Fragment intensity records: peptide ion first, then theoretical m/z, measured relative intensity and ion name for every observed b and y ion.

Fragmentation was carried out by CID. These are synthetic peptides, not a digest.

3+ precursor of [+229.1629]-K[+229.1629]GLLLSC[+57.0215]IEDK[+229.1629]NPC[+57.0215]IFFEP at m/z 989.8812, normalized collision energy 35
- pic 535.871 / 91 "b6++"
- pic 587.428 / 45 "b1"
- pic 672.428 / 91 "b8++"
- pic 736.949 / 318 "b9++"
- pic 757.534 / 91 "b3"
- pic 794.463 / 454 "b10++"
- pic 812.365 / 91 "y6"
- pic 869.440 / 91 "y12++"
- pic 870.618 / 136 "b4"
- pic 909.417 / 999 "y7"
- pic 949.455 / 91 "y13++"
- pic 973.092 / 409 "b11++"
- pic 1023.460 / 91 "y8"
- pic 1030.113 / 727 "b12++"
- pic 1078.639 / 91 "b13++"
- pic 1158.655 / 91 "b14++"
- pic 1162.597 / 45 "y17++"
- pic 1191.108 / 91 "y18++"
- pic 1215.197 / 999 "b15++"
- pic 1288.731 / 363 "b16++"
- pic 1362.265 / 272 "b17++"
- pic 1380.718 / 91 "y9"
- pic 1426.786 / 91 "b18++"
- pic 1587.918 / 45 "b10"

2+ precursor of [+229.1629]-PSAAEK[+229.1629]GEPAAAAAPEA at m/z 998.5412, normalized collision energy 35
- pic 316.150 / 20 "y3"
- pic 614.851 / 60 "b8++"
- pic 656.359 / 20 "y12++"
- pic 663.377 / 10 "b9++"
- pic 685.372 / 30 "b5"
- pic 698.895 / 50 "b10++"
- pic 720.880 / 20 "y13++"
- pic 734.414 / 150 "b11++"
- pic 756.399 / 20 "y14++"
- pic 768.389 / 20 "y9"
- pic 769.933 / 180 "b12++"
- pic 791.917 / 10 "y15++"
- pic 805.451 / 529 "b13++"
- pic 840.970 / 999 "b14++"
- pic 889.496 / 10 "b15++"
- pic 954.017 / 60 "b16++"
- pic 954.453 / 60 "y11"
- pic 1042.630 / 20 "b6"
- pic 1228.694 / 100 "b8"
- pic 1311.711 / 10 "y12"
- pic 1396.784 / 10 "b10"
- pic 1467.821 / 20 "b11"
- pic 1538.858 / 10 "b12"
- pic 1609.895 / 20 "b13"
- pic 1680.932 / 60 "b14"

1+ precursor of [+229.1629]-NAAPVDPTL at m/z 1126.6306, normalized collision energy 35
- pic 344.213 / 20 "b1"
- pic 415.250 / 60 "b2"
- pic 486.287 / 160 "b3"
- pic 583.340 / 10 "b4"
- pic 641.350 / 30 "y6"
- pic 682.409 / 50 "b5"
- pic 712.388 / 10 "y7"
- pic 797.435 / 999 "b6"
- pic 995.536 / 30 "b8"

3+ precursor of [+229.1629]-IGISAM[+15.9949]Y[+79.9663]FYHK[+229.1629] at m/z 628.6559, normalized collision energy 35
- pic 338.703 / 10 "y3++"
- pic 343.254 / 10 "b1"
- pic 376.276 / 80 "y1"
- pic 513.335 / 80 "y2"
- pic 533.752 / 20 "y5++"
- pic 600.392 / 30 "b4"
- pic 607.269 / 999 "y6++"
- pic 671.429 / 20 "b5"
- pic 676.398 / 30 "y3"
- pic 754.846 / 20 "b10++"
- pic 771.357 / 20 "y10++"
- pic 818.464 / 20 "b6"
- pic 823.466 / 10 "y4"
- pic 1061.494 / 10 "b7"
- pic 1371.626 / 10 "b9"

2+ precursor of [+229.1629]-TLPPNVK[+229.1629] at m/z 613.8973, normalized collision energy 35
- pic 331.218 / 250 "b1"
- pic 343.724 / 30 "y4++"
- pic 376.276 / 90 "y1"
- pic 392.250 / 140 "y5++"
- pic 444.302 / 500 "b2"
- pic 475.344 / 40 "y2"
- pic 541.355 / 10 "b3"
- pic 589.387 / 70 "y3"
- pic 686.440 / 130 "y4"
- pic 752.450 / 20 "b5"
- pic 783.493 / 999 "y5"
- pic 851.519 / 40 "b6"
- pic 896.577 / 120 "y6"